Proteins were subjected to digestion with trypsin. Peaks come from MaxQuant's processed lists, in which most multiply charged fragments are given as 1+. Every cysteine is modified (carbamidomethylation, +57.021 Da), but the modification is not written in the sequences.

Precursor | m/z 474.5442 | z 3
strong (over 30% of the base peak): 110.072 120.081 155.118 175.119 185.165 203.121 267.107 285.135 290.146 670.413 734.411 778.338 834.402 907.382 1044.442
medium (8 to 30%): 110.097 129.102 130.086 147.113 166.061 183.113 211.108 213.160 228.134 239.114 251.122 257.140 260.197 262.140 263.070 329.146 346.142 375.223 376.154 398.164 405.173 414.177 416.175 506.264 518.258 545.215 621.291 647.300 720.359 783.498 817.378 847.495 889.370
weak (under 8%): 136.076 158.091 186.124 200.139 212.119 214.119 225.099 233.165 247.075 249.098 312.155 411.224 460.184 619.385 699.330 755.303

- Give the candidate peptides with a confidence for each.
  VMFHEMELDDR
Match probability: 99%
Other possibilities: none found

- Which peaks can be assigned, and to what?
  290.146 y2+, 110.072 imm H, 175.119 y1+, 907.382 y7+, 1044.442 y8+, 120.081 imm F, 778.338 y6+, 203.121 a2+, 416.175 MFH internal, 405.173 y3+, 414.177 FHE internal, 518.258 y4+, 647.300 y5+, 889.370 y7-H2O+, 251.122 y4-NH3++, 545.215 MFHE internal, 158.091 y1-NH3+

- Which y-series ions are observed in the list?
  y1, y2, y3, y4, y5, y6, y7 and y8.

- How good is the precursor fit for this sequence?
  The mass error is -0.5 ppm, as the calculated m/z is 474.5445.